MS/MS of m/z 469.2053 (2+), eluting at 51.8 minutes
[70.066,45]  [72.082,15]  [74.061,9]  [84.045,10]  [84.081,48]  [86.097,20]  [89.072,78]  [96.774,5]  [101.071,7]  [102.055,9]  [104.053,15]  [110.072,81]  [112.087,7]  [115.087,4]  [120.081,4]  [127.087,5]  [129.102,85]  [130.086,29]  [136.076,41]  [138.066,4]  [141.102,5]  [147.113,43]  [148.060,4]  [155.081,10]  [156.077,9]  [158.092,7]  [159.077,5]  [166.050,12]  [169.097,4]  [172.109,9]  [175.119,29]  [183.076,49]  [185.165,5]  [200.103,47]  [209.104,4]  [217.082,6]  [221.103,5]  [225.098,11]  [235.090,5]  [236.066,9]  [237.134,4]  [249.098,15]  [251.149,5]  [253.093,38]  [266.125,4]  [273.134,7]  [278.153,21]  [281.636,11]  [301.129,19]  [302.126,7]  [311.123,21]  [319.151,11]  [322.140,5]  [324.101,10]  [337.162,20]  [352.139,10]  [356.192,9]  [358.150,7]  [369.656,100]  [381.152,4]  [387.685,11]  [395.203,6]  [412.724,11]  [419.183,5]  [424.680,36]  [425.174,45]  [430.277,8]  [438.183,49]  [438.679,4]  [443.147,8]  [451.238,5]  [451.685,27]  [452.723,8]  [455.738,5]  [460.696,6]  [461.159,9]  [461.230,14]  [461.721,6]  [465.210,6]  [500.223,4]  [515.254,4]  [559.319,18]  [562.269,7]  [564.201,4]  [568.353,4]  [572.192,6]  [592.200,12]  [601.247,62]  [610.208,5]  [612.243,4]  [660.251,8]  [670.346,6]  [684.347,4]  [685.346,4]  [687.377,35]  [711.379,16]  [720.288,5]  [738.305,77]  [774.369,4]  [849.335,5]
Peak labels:
mz,ion
147.11,y1 +K
278.15,y2 +M
438.18,y3 +C(cam)
601.25,y4 +Y
301.13,y4(2+)
738.31,y5 +H
369.66,y5(2+)
200.10,b2 +AQ
337.16,b3 +H
500.22,b4 +Y
660.25,b5 +C(cam)
129.10,y1-H2O
130.09,y1-NH3
849.34,y6-NH3
425.17,y6-NH3(2+)
183.08,b2-NH3
319.15,b3-H2O
172.11,a2
266.13,int QH
324.10,int YC(cam)
461.16,int HYC(cam)
592.20,int HYC(cam)M
84.05,immonium Q-NH3
84.08,immonium K-NH3
101.07,immonium Q
104.05,immonium M
110.07,immonium H
136.08,immonium Y
Proposed peptide: AQHYC(cam)MK (almost certain, 98%)
Modifications: carbamidomethylation on C5
Chemical formula: C39H60N12O11S2
Monoisotopic mass: 936.3946 Da
Precursor mass error: +1.5 ppm
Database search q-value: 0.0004
Residues whose order the peaks leave open: A1-Q2

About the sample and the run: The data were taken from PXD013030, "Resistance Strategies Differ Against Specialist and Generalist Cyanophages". Experimental condition: organism: Synechococcus; treatment: cyanophage infection. Enzymatic digestion was performed using trypsin. Instrument: Q Exactive, HCD.